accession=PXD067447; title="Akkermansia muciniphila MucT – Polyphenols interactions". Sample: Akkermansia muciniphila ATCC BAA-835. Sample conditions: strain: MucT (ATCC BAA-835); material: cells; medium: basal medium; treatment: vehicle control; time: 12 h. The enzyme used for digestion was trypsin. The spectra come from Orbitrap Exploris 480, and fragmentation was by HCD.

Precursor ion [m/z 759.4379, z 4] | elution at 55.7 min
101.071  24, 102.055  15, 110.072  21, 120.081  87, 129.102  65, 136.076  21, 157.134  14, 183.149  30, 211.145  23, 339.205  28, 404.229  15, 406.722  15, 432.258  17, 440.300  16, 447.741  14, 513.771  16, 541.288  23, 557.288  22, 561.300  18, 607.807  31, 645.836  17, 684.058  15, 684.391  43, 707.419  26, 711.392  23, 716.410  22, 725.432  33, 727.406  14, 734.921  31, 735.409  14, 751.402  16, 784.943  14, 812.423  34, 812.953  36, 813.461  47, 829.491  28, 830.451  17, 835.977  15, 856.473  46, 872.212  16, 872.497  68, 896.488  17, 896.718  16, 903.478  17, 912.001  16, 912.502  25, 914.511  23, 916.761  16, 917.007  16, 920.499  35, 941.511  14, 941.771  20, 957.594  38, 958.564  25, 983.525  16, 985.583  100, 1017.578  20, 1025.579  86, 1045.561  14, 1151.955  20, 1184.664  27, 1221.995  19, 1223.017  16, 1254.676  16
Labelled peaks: [(101.071, "imm. Q"), (120.081, "imm. F"), (129.102, "y1-H2O"), (183.149, "internal IP-CO"), (211.145, "internal IP"), (339.205, "internal PLQ"), (440.300, "b4"), (684.058, "y21³⁺"), (707.419, "b7-H2O"), (716.410, "y7"), (725.432, "b7"), (734.921, "y15²⁺"), (812.953, "y17²⁺"), (813.461, "y17²⁺ isotope"), (829.491, "y8"), (856.473, "y18²⁺"), (872.497, "b8"), (912.001, "y19-NH3²⁺"), (912.502, "y19-NH3²⁺ isotope"), (917.007, "b18-H2O²⁺"), (920.499, "y19²⁺"), (957.594, "a9"), (985.583, "b9"), (1025.579, "y21²⁺"), (1045.561, "b21-NH3²⁺"), (1184.664, "y12")]
Best match: RGIIPSTFLPLQSGVGNIANAVLGALGRDK, probability 0.90
Calculated monoisotopic mass: 3033.7087 Da | Error: +4.5 ppm | Explained intensity: 58% | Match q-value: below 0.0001 | From protein: Succinate CoA transferase (Amuc_0206, B2UMA1) | Residues: 245-274 | Observed mass: 3033.722 Da